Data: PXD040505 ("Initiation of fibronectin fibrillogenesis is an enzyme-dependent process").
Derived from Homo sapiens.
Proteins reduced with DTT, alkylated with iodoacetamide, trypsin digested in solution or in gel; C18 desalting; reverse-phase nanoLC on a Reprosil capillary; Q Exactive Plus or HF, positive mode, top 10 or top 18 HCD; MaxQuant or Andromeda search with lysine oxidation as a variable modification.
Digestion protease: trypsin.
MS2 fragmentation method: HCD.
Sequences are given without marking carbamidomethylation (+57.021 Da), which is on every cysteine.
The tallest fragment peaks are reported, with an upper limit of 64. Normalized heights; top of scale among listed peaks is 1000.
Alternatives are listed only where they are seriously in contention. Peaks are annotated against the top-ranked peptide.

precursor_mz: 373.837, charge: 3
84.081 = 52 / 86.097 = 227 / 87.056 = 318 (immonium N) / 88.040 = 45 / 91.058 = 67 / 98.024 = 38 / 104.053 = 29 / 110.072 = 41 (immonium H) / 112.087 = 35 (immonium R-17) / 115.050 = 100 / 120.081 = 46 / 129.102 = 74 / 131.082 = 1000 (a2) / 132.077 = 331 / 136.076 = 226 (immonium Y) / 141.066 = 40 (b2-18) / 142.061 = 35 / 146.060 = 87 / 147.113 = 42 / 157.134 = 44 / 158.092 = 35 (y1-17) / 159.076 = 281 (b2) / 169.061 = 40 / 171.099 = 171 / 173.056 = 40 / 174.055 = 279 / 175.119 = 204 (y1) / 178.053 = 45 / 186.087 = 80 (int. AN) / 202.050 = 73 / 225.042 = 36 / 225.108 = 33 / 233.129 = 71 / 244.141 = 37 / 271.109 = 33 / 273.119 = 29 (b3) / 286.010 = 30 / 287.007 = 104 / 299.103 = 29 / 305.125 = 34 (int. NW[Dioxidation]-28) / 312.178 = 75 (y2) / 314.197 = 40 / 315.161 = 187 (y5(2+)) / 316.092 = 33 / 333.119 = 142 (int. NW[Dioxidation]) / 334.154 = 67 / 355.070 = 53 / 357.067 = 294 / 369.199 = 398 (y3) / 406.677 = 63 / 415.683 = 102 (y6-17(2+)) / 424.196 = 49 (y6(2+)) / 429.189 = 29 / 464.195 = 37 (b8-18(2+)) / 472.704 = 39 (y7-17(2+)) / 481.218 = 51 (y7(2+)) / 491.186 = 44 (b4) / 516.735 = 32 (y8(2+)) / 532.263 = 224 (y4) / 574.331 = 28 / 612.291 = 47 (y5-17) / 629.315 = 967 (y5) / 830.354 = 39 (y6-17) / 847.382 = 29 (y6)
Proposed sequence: SANW[Dioxidation]PYGHR, probability 90%
PTMs: dioxidation on W4; Chemical formula: C49H66N16O15; Monoisotopic mass: 1118.4894 Da; Intensity explained: 63%; Bonds covered: 8 of 8; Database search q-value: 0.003; Source protein: Lysyl oxidase homolog 3 (LOXL3, P58215); Location: 567-575; Protein's organism: Homo sapiens; Observed mass: 1118.489 Da; Order taken from the database: none